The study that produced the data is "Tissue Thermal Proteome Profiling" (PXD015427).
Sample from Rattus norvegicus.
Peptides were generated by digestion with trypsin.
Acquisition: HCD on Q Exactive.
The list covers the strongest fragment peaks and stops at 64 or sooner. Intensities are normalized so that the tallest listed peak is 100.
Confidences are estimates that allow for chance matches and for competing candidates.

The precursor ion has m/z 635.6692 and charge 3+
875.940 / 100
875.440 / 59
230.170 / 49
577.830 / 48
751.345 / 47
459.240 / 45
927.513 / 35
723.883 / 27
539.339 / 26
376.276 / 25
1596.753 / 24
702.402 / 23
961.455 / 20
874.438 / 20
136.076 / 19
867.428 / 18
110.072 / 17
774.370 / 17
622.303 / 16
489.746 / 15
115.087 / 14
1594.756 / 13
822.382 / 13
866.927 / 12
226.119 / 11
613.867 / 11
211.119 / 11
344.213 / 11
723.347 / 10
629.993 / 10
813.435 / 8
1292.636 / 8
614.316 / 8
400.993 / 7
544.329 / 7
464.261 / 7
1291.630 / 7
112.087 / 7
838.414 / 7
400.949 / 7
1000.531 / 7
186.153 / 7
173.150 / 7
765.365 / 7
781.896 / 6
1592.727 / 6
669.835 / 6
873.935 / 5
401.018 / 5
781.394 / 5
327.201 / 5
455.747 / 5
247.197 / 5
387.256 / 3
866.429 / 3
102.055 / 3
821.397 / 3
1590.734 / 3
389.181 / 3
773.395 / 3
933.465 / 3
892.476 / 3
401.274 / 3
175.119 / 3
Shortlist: {"(+229.16)-NDYEARPQYYK(+229.16)": 0.99}
Modifications: a TMT 6/10/11-plex tag on the N-terminus and a TMT 6/10/11-plex tag on K11 | Molecular formula: C81[13C]8H131N19[15N]2O25 | Theoretical neutral mass: 1903.9834 Da | Explained intensity: 53% | Backbone bonds with an ion: 9 of 10 | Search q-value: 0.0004 | Precursor neutral mass: 1903.986 Da
Peaks accounted for:
Imm-E	102.055
Imm-R-NH3	112.087
Imm-Y	136.076
int PQ	226.119
whole tag	230.170
b1+	344.213
y1+	376.276
int PQY	389.181
y5-NH3++	455.747
b2+	459.240
y5++	464.261
b6++	489.746
y2+	539.339
y7++	577.830
b3+	622.303
precursor-NH3+++	629.993
y3+	702.402
a4+	723.347
y9++	723.883
b4+	751.345
b10++	765.365
y10++	781.394
y10++ isotope	781.896
y4-NH3+	813.435
b5+	822.382
y5+	927.513
b6-NH3+	961.455